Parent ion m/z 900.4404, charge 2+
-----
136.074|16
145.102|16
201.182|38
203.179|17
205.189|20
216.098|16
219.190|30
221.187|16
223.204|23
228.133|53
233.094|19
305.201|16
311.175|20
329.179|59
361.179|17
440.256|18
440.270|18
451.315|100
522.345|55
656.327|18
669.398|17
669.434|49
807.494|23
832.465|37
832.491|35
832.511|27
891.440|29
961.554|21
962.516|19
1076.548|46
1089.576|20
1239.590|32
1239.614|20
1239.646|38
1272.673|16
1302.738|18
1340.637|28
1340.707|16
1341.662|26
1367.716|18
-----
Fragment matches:
| m/z | ion |
|---|---|
| 451.315 | y1 +K(itraq8) |
| 522.345 | y2 +A |
| 832.491 | y4 +YF |
| 1076.548 | y6 +DE |
| 1239.614 | y7 +Y |
| 1340.637 | y8 +T |
| 228.133 | b2 +IN |
| 329.179 | b3 +T |
| 311.175 | b3-H2O |
| 891.440 | prec-H2O 2+ |
| 216.098 | int(NT) |
| 233.094 | int(TM) |
| 136.074 | Imm-Y |
Assignment: INTMTYDEYFAK(itraq8) (0.99)
Formula: C75[13C]7H122N17[15N]O25S
Calculated monoisotopic mass: 1798.8754 Da
Matched intensity: 44%
Bond coverage: 8 of 11
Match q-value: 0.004
Protein: ATP synthase subunit d, mitochondrial (Ahy_A09g041504, A0A444XT34)
Protein positions: 138-149
Species: Arachis hypogaea
Neutral mass: 1798.866 Da
Order not fixed by the main ion series: I1-N2, D7-E8, Y9-F10

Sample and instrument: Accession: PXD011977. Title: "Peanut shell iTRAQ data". Sample origin: Arachis hypogaea. Sample details: run type: fraction series; material: shell; extract: high-pH reversed-phase peptide fraction; itraq channels: mixed treatment conditions. Enzyme used for proteolysis: trypsin. The instrument used was TripleTOF 5600.